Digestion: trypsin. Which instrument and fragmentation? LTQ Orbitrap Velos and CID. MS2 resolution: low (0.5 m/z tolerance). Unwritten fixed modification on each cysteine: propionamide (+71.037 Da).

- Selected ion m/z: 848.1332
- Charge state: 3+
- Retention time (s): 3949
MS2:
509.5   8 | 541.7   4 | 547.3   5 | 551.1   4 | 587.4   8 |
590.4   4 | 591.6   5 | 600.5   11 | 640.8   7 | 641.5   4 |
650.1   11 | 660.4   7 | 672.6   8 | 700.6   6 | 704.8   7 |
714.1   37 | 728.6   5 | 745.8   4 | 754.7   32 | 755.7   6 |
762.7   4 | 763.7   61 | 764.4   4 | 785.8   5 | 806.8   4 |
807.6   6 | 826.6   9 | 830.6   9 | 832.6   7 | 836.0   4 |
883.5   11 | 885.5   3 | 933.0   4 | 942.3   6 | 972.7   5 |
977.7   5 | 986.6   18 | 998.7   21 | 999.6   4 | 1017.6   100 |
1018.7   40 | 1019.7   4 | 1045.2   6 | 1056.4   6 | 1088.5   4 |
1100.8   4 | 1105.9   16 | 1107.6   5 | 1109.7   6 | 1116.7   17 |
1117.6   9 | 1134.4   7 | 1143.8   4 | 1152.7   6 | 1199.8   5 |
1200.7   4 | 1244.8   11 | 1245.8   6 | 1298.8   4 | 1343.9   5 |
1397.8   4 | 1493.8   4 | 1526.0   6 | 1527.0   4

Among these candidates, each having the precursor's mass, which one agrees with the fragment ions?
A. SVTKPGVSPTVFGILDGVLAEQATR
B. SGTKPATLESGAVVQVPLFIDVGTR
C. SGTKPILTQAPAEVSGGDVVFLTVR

The answer is SGTKPATLESGAVVQVPLFIDVGTR, option B.

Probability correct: 99%
Fragment assignments:
547.3: y5
551.1: b12++
600.5: b13++
650.1: b14++
660.4: y6
672.6: y12++
714.1: b15++
754.7: b16-H2O++
763.7: b16++
807.6: y7
885.5: b9
972.7: b10
998.7: b20++
1017.6: y9
1018.7: y9 M+1
1100.8: b12
1105.9: b22++
1116.7: y10
1117.6: y10 M+1
1134.4: b23++
1244.8: y11
1245.8: y11 M+1
1298.8: b14
1343.9: y12
1526.0: b16
1527.0: b16 M+1